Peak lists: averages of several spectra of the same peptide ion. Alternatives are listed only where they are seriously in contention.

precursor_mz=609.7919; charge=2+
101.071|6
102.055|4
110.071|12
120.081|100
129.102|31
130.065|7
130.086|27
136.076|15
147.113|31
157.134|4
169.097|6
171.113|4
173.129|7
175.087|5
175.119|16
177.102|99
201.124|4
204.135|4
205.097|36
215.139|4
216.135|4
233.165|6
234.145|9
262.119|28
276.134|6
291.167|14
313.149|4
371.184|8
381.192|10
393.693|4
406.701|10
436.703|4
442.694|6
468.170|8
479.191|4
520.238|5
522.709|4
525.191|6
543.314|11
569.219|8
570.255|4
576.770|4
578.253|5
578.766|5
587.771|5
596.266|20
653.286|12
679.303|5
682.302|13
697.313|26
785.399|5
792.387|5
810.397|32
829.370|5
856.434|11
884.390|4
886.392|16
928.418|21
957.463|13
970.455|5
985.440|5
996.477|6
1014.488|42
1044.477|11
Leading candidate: GFGFITPADGSK + a sodium ion in place of a proton (+21.982 Da) (site open)
Conf.: secure, 99%
Runners-up: none
From protein: Cold shock-like protein CspC (cspC, P0A9Y6); Residues: 16-27; Taxon: Escherichia coli
Peak annotations: 120.081 imm(F), 129.102 y1-18, 130.086 y1-17, 147.113 y1, 169.097 internal PA, 177.102 a2, 205.097 b2, 215.139 internal IT, 216.135 y2-18, 234.145 y2, 262.119 b3, 291.167 y3, 578.253 y6-18, 596.266 y6, 679.303 y7-18, 697.313 y7, 792.387 y8-18, 810.397 y8, 928.418 b9, 957.463 y9, 985.440 b10, 996.477 y10-18, 1014.488 y10

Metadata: The biological material was derived from Escherichia coli. The spectra were recorded with HCD fragmentation.